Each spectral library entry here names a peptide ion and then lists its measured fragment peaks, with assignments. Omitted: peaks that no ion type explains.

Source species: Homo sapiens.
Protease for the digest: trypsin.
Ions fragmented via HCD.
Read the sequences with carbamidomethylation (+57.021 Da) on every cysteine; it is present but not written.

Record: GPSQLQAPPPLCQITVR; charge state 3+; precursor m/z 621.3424
101.07 14 imm(Q)
133.04 20 imm(C(cam))
155.08 10 b2
175.12 17 y1
183.15 17 internal PL-CO
211.14 14 internal PL
242.15 14 internal QL
289.10 10 internal CQ
375.24 25 y3
488.32 21 y4
590.83 18 y10++
594.29 10 b6-NH3
599.35 5 y5-NH3
611.32 14 b6
616.38 48 y5
664.34 13 b7-H2O
665.33 25 b7-NH3
682.35 76 b7
776.41 100 y6
779.41 31 b8
889.50 28 y7
986.55 91 y8
1083.60 38 y9
1086.60 13 b11
1180.65 8 y10
Certainty: almost certain, 99%

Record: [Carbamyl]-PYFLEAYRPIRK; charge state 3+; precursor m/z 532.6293
113.07 90 a1
120.08 7 imm(F)
136.08 10 imm(Y)
141.07 79 b1
233.17 5 internal FL-CO
261.16 3 internal FL
276.13 14 a2
283.14 4 internal YF-CO
304.13 31 b2
311.14 4 internal YF
451.20 7 b3
452.28 12 y7++
513.35 8 y4
516.80 19 y8++
573.34 49 y9++
638.37 5 y10-NH3++
646.88 100 y10++
719.90 5 y11-NH3++
728.41 72 y11++
886.53 4 y7-NH3
1015.57 4 y8-NH3
Certainty: almost certain, 99%